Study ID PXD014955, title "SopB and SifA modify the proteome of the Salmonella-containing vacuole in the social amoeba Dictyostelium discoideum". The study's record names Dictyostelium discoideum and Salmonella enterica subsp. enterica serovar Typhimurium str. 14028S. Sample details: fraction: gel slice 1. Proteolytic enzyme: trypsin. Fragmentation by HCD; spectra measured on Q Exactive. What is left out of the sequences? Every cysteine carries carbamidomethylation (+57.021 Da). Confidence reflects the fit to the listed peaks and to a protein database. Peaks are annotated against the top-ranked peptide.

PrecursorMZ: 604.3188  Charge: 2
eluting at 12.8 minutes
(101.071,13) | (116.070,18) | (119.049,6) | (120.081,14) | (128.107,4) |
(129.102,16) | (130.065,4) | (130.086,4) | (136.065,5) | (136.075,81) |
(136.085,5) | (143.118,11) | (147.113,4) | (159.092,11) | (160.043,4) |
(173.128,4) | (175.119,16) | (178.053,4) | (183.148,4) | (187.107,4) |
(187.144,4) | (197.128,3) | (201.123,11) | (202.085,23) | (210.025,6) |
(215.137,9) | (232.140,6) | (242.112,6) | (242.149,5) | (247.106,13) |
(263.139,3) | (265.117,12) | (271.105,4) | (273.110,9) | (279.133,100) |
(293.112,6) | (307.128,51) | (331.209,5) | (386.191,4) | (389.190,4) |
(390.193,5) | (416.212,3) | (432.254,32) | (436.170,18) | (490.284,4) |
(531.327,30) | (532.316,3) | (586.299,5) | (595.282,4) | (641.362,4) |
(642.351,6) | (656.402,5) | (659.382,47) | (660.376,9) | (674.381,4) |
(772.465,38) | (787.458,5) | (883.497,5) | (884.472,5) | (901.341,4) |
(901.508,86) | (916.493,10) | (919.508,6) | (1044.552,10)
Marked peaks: 175.119 is y1 | 232.140 is y2 | 331.209 is y3 | 432.254 is y4 | 531.327 is y5 | 659.382 is y6 | 772.465 is y7 | 901.508 is y8 | 307.128 is b2 | 436.170 is b3 | 642.351 is y6-NH3 | 883.497 is y8-H2O | 279.133 is a2 | 173.128 is internal-VT-CO | 201.123 is internal-VT | 242.149 is internal-LQ | 273.110 is internal-E(+14.02)E | 386.191 is internal-E(+14.02)EL | 101.071 is Imm-Q | 136.075 is Imm-Y
Top hit: YE(+14.02)ELQVTVGR
Confidence: 90%
Modifications: methylation on E2
Molecular formula: C53H86N14O18
Calculated mass: 1206.6245 Da
Precursor error: -1.2 ppm
Matched intensity: 66%
Backbone bonds with an ion: 8 of 9
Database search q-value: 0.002
Protein's organism: Homo sapiens
Precursor neutral mass: 1206.623 Da
Stretches of unproven order: Y1-E2